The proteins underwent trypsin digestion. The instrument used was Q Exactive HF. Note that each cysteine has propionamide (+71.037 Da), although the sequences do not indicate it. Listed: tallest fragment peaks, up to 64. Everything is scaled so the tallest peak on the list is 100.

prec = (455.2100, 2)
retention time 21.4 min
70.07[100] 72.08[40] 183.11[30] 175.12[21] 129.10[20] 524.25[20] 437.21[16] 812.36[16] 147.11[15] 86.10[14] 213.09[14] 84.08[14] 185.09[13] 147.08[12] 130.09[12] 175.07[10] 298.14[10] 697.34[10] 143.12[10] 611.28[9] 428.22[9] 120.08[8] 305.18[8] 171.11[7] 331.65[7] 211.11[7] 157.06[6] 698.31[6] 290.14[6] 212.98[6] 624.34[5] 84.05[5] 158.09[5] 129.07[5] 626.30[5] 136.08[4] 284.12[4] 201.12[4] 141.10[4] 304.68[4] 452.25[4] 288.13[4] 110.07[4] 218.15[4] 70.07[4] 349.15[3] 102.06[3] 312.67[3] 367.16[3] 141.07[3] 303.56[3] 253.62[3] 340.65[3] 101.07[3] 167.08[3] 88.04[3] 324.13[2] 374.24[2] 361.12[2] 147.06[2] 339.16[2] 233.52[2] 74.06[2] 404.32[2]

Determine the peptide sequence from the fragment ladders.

The uncharged mass of the precursor at m/z 455.2100 (2+) is 908.405 Da.

In the y series, reading runs from the C-terminus and begins at water plus a proton (19.018):
y1 147.11: +128.09 = K
y2 218.15: +71.04 = A
y3 305.18: +87.03 = S
y4 452.25: +147.07 = F
y5 626.30: +174.05 = C(+71.04)
y6 697.34: +71.04 = A
y7 812.36: +115.02 = D
Last y ion to whole peptide (MH+): 97.05 = P

b series, read from the N-terminus, beginning at a proton (1.007):
b2 213.09: +212.08 = maybe D + P; order not shown
b3 284.12: +71.03 = A

Record: peptide PDACFSAK, matched; mass 908.406 Da, calculated.

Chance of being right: 0.99
Annotation: [(70.07, "P immonium"), (129.10, "y1-18"), (812.36, "y7"), (147.11, "y1"), (213.09, "b2"), (84.08, "K-17 immonium"), (185.09, "a2"), (130.09, "y1-17"), (697.34, "y6"), (120.08, "F immonium"), (305.18, "y3"), (626.30, "y5"), (284.12, "b3"), (201.12, "y2-17"), (452.25, "y4"), (218.15, "y2"), (340.65, "y6-17^2+"), (88.04, "D immonium")]